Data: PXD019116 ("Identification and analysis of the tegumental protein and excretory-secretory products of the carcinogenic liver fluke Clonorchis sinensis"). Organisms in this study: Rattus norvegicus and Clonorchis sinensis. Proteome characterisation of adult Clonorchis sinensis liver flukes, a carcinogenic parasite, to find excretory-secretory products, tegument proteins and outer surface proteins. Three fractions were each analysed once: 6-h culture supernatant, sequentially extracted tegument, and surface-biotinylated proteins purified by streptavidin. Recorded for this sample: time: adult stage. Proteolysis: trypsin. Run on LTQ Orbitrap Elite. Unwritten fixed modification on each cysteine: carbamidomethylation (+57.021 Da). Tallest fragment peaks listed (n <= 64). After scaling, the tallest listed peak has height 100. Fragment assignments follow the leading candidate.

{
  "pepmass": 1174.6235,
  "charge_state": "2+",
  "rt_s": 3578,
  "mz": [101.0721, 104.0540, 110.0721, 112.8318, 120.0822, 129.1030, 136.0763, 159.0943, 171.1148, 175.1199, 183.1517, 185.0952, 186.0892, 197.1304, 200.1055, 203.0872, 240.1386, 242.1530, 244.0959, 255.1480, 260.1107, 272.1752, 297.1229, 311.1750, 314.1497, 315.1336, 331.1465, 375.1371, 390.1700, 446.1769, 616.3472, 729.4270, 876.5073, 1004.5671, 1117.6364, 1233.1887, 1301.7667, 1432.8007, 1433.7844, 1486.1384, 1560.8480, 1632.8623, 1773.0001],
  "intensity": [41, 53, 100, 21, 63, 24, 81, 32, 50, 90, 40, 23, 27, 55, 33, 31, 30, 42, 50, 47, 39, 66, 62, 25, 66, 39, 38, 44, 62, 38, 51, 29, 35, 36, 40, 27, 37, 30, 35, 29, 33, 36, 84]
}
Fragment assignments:
175.1199: y1
272.1752: y2
616.3472: y6
729.4270: y7
876.5073: y8
1004.5671: y9
1117.6364: y10
1301.7667: y12
1432.8007: y13
1560.8480: y14
171.1148: b2
255.1480: y2-NH3
315.1336: internal QDA
331.1465: internal AMQ
375.1371: internal MQD
446.1769: internal AMQD
101.0721: Imm-Q
104.0540: Imm-M
120.0822: Imm-F
Match: VAMQDATAQMAILQFISSGLPR (0.99)
Mods: none
Monoisotopic mass: 2347.2028 Da
Precursor error: +12.6 ppm
Intensity explained: 45%
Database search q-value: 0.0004
Residues whose order the peaks leave open: V1-A2, M3-A8, A11-I12, S17-L20